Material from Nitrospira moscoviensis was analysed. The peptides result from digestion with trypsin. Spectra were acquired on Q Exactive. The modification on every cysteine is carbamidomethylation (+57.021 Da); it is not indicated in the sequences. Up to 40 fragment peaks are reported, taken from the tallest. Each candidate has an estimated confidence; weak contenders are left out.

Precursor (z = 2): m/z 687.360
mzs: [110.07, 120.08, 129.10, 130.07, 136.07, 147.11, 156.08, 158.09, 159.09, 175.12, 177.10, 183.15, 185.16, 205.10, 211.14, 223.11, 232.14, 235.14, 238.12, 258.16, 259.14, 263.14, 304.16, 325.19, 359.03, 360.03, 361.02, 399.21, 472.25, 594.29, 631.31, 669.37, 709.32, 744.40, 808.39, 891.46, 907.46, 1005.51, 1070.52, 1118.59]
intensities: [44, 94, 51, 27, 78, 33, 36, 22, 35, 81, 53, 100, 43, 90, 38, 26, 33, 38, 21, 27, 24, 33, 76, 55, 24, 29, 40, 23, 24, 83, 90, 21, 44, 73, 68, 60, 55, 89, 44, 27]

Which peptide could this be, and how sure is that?
ASPLNFIGNVEGR
Reliability: confident

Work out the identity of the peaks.
imm. F (120.08), y1-NH3 (158.09), y1 (175.12), y2 (232.14), b3-H2O (238.12), int(PLN) (325.19), int(PLNF) (472.25), y6 (631.31), y7 (744.40), y8 (891.46), y9 (1005.51), y10 (1118.59)
Another precursor seems to contribute: GFVYVVDSANFR (2+), giving b2 (205.10), b3 (304.16), y5 (594.29), y6 (709.32), y7 (808.39), y8 (907.46), y9 (1070.52)